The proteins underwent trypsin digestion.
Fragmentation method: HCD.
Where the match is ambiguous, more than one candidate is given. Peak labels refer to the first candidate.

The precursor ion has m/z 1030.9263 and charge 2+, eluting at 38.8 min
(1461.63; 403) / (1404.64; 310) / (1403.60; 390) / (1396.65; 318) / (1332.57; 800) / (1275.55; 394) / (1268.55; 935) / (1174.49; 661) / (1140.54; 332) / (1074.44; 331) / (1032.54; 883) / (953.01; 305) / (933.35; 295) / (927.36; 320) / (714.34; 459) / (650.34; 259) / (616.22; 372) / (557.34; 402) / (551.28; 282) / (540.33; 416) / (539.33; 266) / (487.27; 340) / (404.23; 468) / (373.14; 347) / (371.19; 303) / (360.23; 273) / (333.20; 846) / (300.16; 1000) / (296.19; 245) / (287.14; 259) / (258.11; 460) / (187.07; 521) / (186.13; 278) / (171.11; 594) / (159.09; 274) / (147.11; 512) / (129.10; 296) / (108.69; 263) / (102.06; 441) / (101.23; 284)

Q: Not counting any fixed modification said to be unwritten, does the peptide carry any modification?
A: Yes, report oxidation on M16.

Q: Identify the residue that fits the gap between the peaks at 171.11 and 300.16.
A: That is a gap of 129.05, so it matches glutamate (E) (residue mass 129.04).

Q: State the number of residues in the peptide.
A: A total of 19 residues.

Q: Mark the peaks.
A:
- y1 +K, 147.11
- y2 +W, 333.20
- y3 +A, 404.23
- y4 +M(ox), 551.28
- y5 +Y, 714.34
- y9, 1174.49
- y10 +T, 1275.55
- y11 +G, 1332.57
- y12 +A, 1403.60
- b2 +LG, 171.11
- b3 +E, 300.16
- b4 +A, 371.19
- y1-H2O, 129.10
- y11-CH4SO, 1268.55
- GEA internal, 258.11
- GEAD internal, 373.14
- E immonium, 102.06
- W immonium, 159.09

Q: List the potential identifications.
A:
* LGEADDGAGTTDEDYM(ox)AWK (99%)

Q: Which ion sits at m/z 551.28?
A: That peak, m/z 551.28, is y4: the last 4 residues (MAWK), charge 1+.

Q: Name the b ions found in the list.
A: b2, b3 and b4.

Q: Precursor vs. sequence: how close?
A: We calculate m/z 1030.9231, so the error is +3.1 ppm.